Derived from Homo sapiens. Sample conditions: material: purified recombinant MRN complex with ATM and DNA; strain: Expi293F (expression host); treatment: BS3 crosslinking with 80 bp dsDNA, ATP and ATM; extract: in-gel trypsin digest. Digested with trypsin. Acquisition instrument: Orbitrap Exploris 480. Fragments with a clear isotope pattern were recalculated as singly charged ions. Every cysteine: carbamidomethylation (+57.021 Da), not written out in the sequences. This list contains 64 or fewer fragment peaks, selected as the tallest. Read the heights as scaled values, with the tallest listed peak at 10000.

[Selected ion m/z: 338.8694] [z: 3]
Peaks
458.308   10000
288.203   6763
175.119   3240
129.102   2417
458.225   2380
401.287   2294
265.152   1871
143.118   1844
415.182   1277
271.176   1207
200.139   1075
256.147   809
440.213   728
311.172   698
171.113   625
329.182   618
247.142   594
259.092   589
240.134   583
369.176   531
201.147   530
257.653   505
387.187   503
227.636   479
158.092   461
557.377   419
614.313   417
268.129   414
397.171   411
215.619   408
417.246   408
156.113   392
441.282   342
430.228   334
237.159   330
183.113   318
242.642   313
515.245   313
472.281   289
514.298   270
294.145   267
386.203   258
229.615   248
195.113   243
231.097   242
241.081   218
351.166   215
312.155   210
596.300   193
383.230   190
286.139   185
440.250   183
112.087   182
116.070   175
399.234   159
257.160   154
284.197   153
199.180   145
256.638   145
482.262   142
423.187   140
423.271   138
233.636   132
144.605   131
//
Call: AKEEVGLLR [99%]
PTMs: none | Formula: C44H79N13O14 | Theoretical neutral mass: 1013.5869 Da | Precursor mass error: -0.6 ppm | Bond coverage: 8 of 8 | Protein's organism: Homo sapiens | Stretches of unproven order: none
Peak identities: 112.087 -> imm R-NH3, 143.118 -> int(GL-CO), 144.605 -> y2(2+), 158.092 -> y1-NH3, 171.113 -> int(GL), 175.119 -> y1, 183.113 -> b2-NH3, 200.139 -> b2, 201.147 -> y3(2+), 229.615 -> b4(2+), 231.097 -> int(EE-CO), 241.081 -> int(EE-H2O), 259.092 -> int(EE), 268.129 -> int(EVG-H2O), 271.176 -> y2-NH3, 284.197 -> int(GLL), 286.139 -> int(EVG), 288.203 -> y2, 311.172 -> b3-H2O, 312.155 -> b3-NH3, 329.182 -> b3, 369.176 -> int(KEE-H2O), 387.187 -> int(KEE), 401.287 -> y3, 415.182 -> int(EEVG), 430.228 -> a4, 440.213 -> b4-H2O, 441.282 -> y4-NH3, 458.225 -> b4, 458.308 -> y4, 472.281 -> y8(2+), 557.377 -> y5, 596.300 -> b6-H2O, 614.313 -> b6